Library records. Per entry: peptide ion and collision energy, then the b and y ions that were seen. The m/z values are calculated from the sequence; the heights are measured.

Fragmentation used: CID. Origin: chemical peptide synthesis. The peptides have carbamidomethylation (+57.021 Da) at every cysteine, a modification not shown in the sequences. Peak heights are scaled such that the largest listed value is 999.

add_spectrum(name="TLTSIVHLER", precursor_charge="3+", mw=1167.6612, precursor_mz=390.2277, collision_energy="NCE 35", mz=[477.7720, 215.1390, 427.2481, 327.1901, 534.3140, 554.3045, 653.3729, 383.7321, 417.2456, 277.6559, 316.1867, 175.1190, 304.1616, 516.3028, 376.7187, 209.1264, 766.4570, 403.2187, 433.2607, 615.3712, 853.4890], intensity=[999, 106, 36, 31, 22, 13, 11, 10, 9, 8, 7, 5, 3, 2, 1, 1, 1, 1, 1, 1, 1], ann=["y8++", "b2", "y7++", "y5++", "y9++", "y4", "y5", "y6++", "y3", "y4++", "b3", "y1", "y2", "b5", "b7++", "y3++", "y6", "b4", "b8++", "b6", "y7"])

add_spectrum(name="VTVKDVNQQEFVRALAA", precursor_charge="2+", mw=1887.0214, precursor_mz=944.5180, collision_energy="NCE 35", mz=[864.4756, 899.9941, 1246.6538, 1460.7493, 747.4512, 501.3144, 794.9257, 1345.7223, 1004.5524, 876.4938, 844.4600, 1132.6110, 1387.7216, 772.4150, 807.9335, 642.3821, 600.3828, 543.3137, 1141.5848, 756.4250, 894.9838, 884.4836, 1588.8442, 1288.6532, 1012.5422, 428.2867, 1687.9126, 1543.8228, 694.3644, 571.2960, 644.8303, 1614.8599, 730.8782, 673.3647, 438.7505, 300.1918, 345.2133, 1727.9438, 274.1761, 1788.9603, 1798.9810], intensity=[999, 922, 640, 601, 360, 343, 328, 328, 267, 239, 224, 208, 193, 171, 167, 162, 157, 130, 115, 96, 91, 75, 69, 65, 65, 38, 17, 15, 15, 11, 11, 7, 7, 5, 4, 4, 2, 2, 1, 1, 1], ann=["b15++", "b16++", "y11", "y13", "y7", "y5", "y14++", "y12", "y9", "y8", "y15++", "y10", "b12", "b13++", "b14++", "b6", "y6", "b5", "b10", "b7", "y16++", "b8", "y14", "b11", "b9", "b4", "y15", "b13", "b12++", "b10++", "b11++", "b14", "y13++", "y12++", "y8++", "b3", "y4", "b15", "y3", "y16", "b16"])

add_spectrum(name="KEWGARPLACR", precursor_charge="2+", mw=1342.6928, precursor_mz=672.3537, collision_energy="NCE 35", mz=[543.7849, 616.3235, 608.3062, 728.3839, 1009.5578, 1169.5884, 450.7452, 585.2979, 406.1867, 444.2242, 938.5207, 505.2825, 900.4832, 572.2827, 258.1448, 501.2456, 519.2708, 422.2345, 335.1496, 772.4247, 1086.5625, 843.4618, 308.6654, 825.4366, 413.2219, 1215.6051, 286.6450], intensity=[999, 196, 80, 78, 24, 23, 19, 18, 15, 13, 13, 12, 11, 11, 11, 9, 8, 8, 8, 7, 7, 7, 6, 5, 4, 2, 2], ann=["y9++", "y5", "y10++", "b6", "b9", "b10", "y8++", "b10++", "y3", "b3", "b8", "b9++", "y8", "b5", "b2", "b4", "y4", "y7++", "y2", "y6", "y9", "y7", "y5++", "b7", "b7++", "y10", "b5++"])

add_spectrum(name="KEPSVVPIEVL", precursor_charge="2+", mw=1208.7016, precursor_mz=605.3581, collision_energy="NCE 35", mz=[539.8108, 570.3497, 640.3665, 979.5459, 541.2980, 490.2766, 669.4182, 850.5033, 231.1703, 1078.6143, 952.5714, 360.2129, 258.1448, 737.4192, 442.2296, 369.2133, 473.2970, 355.1976, 768.4866, 425.7553, 855.5186, 1081.6140, 271.1526], intensity=[999, 534, 532, 199, 190, 145, 135, 58, 43, 42, 37, 16, 8, 5, 4, 4, 4, 3, 3, 3, 2, 1, 1], ann=["b10++", "y5", "b6", "b9", "b5", "b9++", "y6", "b8", "y2", "b10", "y9", "y3", "b2", "b7", "b4", "b7++", "y4", "b3", "y7", "b8++", "y8", "y10", "b5++"])

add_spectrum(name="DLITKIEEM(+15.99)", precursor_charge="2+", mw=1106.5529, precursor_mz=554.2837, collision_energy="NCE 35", mz=[766.3651, 879.4492, 229.1183, 440.2282, 342.2024, 813.4716, 665.3174, 443.2500, 295.0958, 942.5142, 537.2225, 684.4291, 424.1384, 571.3450, 166.0532, 407.2395, 496.7703, 471.7608, 383.6862, 333.1624, 286.1761], intensity=[999, 485, 351, 274, 259, 242, 186, 132, 123, 123, 122, 78, 39, 33, 32, 12, 10, 9, 3, 1, 1], ann=["y6", "y7", "b2", "y7++", "b3", "b7", "y5", "b4", "y2", "b8", "y4", "b6", "y3", "b5", "y1", "b7++", "y8++", "b8++", "y6++", "y5++", "b5++"])

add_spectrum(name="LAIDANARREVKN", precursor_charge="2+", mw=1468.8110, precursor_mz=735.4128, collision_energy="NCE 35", mz=[669.3566, 669.3860, 529.2967, 555.8044, 678.8707, 491.2831, 605.3386, 825.4577, 586.8102, 645.3679, 981.5588, 489.2667, 643.3522, 261.1557, 598.3195, 413.2325, 413.2395, 872.5061, 360.2242, 1209.6698, 1110.6014, 493.7781, 484.2766, 1057.5861, 1172.6130, 401.2381, 986.5490, 298.2125, 1337.7648, 801.4689], intensity=[999, 999, 243, 63, 41, 18, 15, 14, 14, 11, 11, 7, 6, 4, 4, 3, 3, 3, 3, 3, 2, 2, 2, 1, 1, 1, 1, 1, 1, 1], ann=["b7", "b12++", "y9++", "b10++", "y12++", "b9++", "b11++", "b8", "y10++", "y5", "b9", "y4", "y11++", "y2", "b6", "b8++", "b4", "y7", "y3", "b11", "b10", "y8++", "b5", "y9", "y10", "y6++", "y8", "b3", "b12", "y6"])

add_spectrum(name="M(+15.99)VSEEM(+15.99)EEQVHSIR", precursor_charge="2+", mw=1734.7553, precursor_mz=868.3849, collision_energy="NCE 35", mz=[512.2939, 739.2637, 739.4210, 375.2350, 611.3624, 1224.4758, 997.3489, 997.5061, 1361.5348, 745.3330, 1144.5415, 1273.5841, 1561.6509, 1489.6587, 1125.4075, 592.2283, 288.2030, 1402.6267, 1448.5668, 681.2711, 247.1111, 781.3291, 701.8170, 463.1857, 334.1431, 499.2567, 434.7354], intensity=[999, 494, 494, 435, 423, 279, 267, 267, 241, 240, 222, 170, 106, 104, 91, 80, 73, 69, 58, 43, 41, 34, 25, 25, 24, 16, 16], ann=["y4", "b6", "y6", "y3", "y5", "b10", "b8", "y8", "b11", "y12++", "y9", "y10", "b13", "y12", "b9", "b5", "y2", "y11", "b12", "b11++", "b2", "b13++", "y11++", "b4", "b3", "y8++", "y7++"])

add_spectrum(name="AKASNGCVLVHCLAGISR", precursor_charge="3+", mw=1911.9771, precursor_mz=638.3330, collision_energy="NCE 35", mz=[857.4298, 563.3135, 821.9113, 616.3777, 776.4083, 778.3952, 913.4672, 457.2373, 503.2936, 721.3738, 1000.5244, 472.2514, 432.2565, 705.8527, 200.1394, 869.9400, 788.3719, 569.2953, 741.3712, 901.4560, 612.8477, 826.4240, 262.1510, 1125.6198, 529.2729, 692.8630, 649.3106, 921.4773, 358.2085, 1012.5356, 388.7078, 271.1765, 375.2350, 451.2317, 689.3035, 1137.5834, 345.1554, 252.1505, 265.1401, 1224.6881, 1297.6140], intensity=[999, 263, 255, 237, 185, 162, 147, 139, 122, 98, 77, 76, 74, 70, 63, 63, 55, 55, 54, 52, 51, 45, 37, 31, 31, 30, 25, 23, 21, 21, 21, 17, 14, 10, 8, 8, 8, 5, 5, 3, 2], ann=["y16++", "y10++", "y15++", "y6", "y7", "y14++", "y8", "y8++", "y5", "y13++", "b10", "b5", "y4", "b13++", "b2", "b17++", "b8", "b11++", "b14++", "b9", "y11++", "b16++", "y2", "y10", "b6", "y12++", "b12++", "y17++", "b4", "y9", "y7++", "b3", "y3", "b9++", "b7", "b11", "b7++", "y5++", "b6++", "y11", "b12"])

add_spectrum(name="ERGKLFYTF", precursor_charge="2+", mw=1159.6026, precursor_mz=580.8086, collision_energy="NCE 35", mz=[516.2873, 498.2691, 894.4832, 731.4199, 267.1339, 447.7452, 471.2674, 430.1973, 286.1510, 875.4662, 995.5309, 343.1725, 584.3515, 366.2136, 166.0863, 690.3497, 818.4447, 1031.5673, 236.1373], intensity=[999, 989, 699, 617, 442, 293, 196, 105, 79, 70, 58, 51, 51, 49, 44, 31, 6, 5, 4], ann=["y8++", "b8++", "b7", "b6", "y2", "b7++", "b4", "y3", "b2", "y7", "b8", "b3", "b5", "b6++", "y1", "y5", "y6", "y8", "b4++"])

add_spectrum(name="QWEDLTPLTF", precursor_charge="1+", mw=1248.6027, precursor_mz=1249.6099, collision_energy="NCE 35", mz=[773.3464, 1084.5310, 477.2708, 578.3184, 983.4833, 870.3992, 935.4720, 672.2988, 691.4025, 559.2147, 444.1878, 806.4294, 1121.5514], intensity=[999, 722, 642, 253, 233, 112, 85, 68, 45, 35, 22, 16, 6], ann=["b6", "b9", "y4", "y5", "b8", "b7", "y8", "b5", "y6", "b4", "b3", "y7", "y9"])

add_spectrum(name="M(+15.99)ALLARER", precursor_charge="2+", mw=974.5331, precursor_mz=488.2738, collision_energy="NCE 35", mz=[801.4287, 175.1190, 332.1638, 219.0798, 304.1616, 379.2376, 644.3839, 531.2997, 414.7561, 445.2479, 757.4679, 460.2627, 672.3862, 322.6956, 516.2850, 266.1535, 828.5050, 401.2180], intensity=[999, 825, 505, 366, 277, 258, 231, 211, 148, 128, 117, 117, 103, 73, 73, 31, 27, 15], ann=["b7", "y1", "b3", "b2", "y2", "y6++", "y5", "y4", "y7++", "b4", "y6", "y3", "b6", "y5++", "b5", "y4++", "y7", "b7++"])

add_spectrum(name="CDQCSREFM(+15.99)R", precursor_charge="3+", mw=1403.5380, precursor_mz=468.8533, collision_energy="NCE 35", mz=[565.2475, 622.7610, 501.2182, 276.0649, 404.1234, 404.1472, 598.2654, 377.6869, 322.1544, 564.1541, 615.7205, 175.1190, 542.2028, 469.2228, 235.1150, 651.1861, 161.5808, 299.6363, 807.2872, 936.3298, 1083.3982, 754.3665, 841.3985], intensity=[999, 629, 500, 214, 193, 193, 116, 109, 45, 43, 37, 33, 29, 18, 13, 6, 4, 3, 2, 2, 1, 1, 1], ann=["y8++", "y9++", "y7++", "b2", "b3", "b6++", "y4", "y5++", "y2", "b4", "b9++", "y1", "b8++", "y3", "y3++", "b5", "y2++", "y4++", "b6", "b7", "b8", "y5", "y6"])

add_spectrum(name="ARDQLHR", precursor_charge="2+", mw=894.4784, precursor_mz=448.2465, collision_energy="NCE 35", mz=[721.3740, 175.1190, 343.1725, 553.3205, 312.1779, 668.3475, 584.3151, 361.1906, 412.7279, 228.1455, 277.1639, 471.2310, 236.1192, 824.4485], intensity=[999, 652, 524, 483, 446, 425, 392, 284, 237, 211, 61, 38, 31, 15], ann=["b6", "y1", "b3", "y4", "y2", "y5", "b5", "b6++", "y6++", "b2", "y4++", "b4", "b4++", "y6"])